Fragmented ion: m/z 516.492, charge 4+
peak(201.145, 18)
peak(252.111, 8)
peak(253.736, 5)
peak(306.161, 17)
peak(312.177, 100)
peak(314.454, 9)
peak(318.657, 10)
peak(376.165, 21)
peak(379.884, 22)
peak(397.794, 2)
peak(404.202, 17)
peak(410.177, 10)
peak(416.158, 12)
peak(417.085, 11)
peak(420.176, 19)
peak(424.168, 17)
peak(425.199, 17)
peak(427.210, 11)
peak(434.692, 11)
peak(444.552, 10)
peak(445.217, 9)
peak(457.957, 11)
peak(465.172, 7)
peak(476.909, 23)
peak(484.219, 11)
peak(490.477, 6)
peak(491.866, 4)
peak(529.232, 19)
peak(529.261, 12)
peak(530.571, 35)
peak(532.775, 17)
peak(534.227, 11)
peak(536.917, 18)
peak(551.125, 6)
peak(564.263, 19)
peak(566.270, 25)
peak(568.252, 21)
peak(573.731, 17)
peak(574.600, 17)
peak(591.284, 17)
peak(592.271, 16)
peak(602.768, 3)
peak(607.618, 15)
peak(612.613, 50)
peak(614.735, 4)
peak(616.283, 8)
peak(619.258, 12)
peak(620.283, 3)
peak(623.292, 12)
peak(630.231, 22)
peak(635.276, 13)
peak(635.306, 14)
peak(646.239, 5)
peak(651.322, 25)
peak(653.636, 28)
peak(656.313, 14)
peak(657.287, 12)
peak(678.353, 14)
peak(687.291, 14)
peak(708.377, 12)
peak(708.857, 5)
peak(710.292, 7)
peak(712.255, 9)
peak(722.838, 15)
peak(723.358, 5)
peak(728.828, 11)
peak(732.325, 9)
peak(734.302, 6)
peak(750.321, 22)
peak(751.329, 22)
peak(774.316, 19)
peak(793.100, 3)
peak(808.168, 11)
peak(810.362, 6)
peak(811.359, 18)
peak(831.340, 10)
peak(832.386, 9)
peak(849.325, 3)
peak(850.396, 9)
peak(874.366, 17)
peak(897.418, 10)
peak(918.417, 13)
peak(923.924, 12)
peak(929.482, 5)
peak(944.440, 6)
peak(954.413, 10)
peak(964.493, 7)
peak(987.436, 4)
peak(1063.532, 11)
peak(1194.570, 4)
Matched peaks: 312.177 y(2), 410.177 y(3)-NH3, 416.158 int. YDH, 425.199 y(7)(2+), 427.210 y(3), 564.263 y(4), 612.613 y(15)(3+), 635.306 y(5), 656.313 y(11)-H2O(2+), 722.838 y(12)(2+), 732.325 y(6)-H2O, 750.321 y(6), 810.362 b(14)-NH3(2+), 832.386 y(7)-NH3, 918.417 y(15)(2+), 1063.532 y(9)
Likeliest peptide: NIDLYDHETIVDAHDHR
Confidence: 0.99
PTMs: none
Molecular formula: C88H131N27O31
Calculated mass: 2061.9504 Da
Matched intensity: 27%
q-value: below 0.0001
Taxon: Flavobacterium johnsoniae
Measured neutral mass: 2061.939 Da

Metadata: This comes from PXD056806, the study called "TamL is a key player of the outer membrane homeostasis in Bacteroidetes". The origin of the sample is Flavobacterium johnsoniae. The sample: medium: CYE medium. The proteins underwent trypsin digestion. The data come from timsTOF Pro.